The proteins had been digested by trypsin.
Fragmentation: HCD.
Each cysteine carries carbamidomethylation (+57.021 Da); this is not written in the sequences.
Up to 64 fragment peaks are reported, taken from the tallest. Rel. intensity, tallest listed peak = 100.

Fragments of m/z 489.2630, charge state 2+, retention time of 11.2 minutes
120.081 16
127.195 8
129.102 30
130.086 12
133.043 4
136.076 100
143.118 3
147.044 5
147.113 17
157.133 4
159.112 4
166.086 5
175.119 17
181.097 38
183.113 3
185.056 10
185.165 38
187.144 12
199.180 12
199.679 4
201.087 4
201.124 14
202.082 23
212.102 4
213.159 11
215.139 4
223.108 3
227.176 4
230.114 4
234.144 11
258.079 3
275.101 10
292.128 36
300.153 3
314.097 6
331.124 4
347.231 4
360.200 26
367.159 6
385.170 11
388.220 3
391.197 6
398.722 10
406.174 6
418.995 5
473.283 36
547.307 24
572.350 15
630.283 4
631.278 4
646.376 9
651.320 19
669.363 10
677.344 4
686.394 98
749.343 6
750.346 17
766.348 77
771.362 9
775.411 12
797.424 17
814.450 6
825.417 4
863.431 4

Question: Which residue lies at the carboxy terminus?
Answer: Arginine, R.

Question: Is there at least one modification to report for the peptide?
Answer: None.

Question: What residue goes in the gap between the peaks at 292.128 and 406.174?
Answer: Taking the difference yields 114.046, in agreement with asparagine (N), residue mass 114.043.

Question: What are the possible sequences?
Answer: YQNVIGQR, very strong, 99%

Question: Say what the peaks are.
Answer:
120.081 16 ?
127.195 8 ?
129.102 30 ?
130.086 12 ?
133.043 4 ?
136.076 100 immonium Y
143.118 3 ?
147.044 5 ?
147.113 17 ?
157.133 4 ?
159.112 4 ?
166.086 5 ?
175.119 17 y1+
181.097 38 ?
183.113 3 ?
185.056 10 ?
185.165 38 int VI-CO
187.144 12 ?
199.180 12 ?
199.679 4 ?
201.087 4 ?
201.124 14 ?
202.082 23 ?
212.102 4 ?
213.159 11 int VI
215.139 4 ?
223.108 3 ?
227.176 4 ?
230.114 4 ?
234.144 11 ?
258.079 3 ?
275.101 10 b2-NH3+
292.128 36 b2+
300.153 3 ?
314.097 6 ?
331.124 4 ?
347.231 4 ?
360.200 26 y3+
367.159 6 ?
385.170 11 ?
388.220 3 ?
391.197 6 ?
398.722 10 ?
406.174 6 b3+
418.995 5 ?
473.283 36 y4+
547.307 24 ?
572.350 15 y5+
630.283 4 ?
631.278 4 ?
646.376 9 ?
651.320 19 ?
669.363 10 y6-NH3+
677.344 4 ?
686.394 98 y6+
749.343 6 ?
750.346 17 ?
766.348 77 ?
771.362 9 ?
775.411 12 ?
797.424 17 y7-NH3+
814.450 6 y7+
825.417 4 ?
863.431 4 ?

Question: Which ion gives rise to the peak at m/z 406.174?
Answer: m/z 406.174 is identified as b3+, representing the first 3 residues (YQN), charge 1+.

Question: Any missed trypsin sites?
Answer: Count: 0.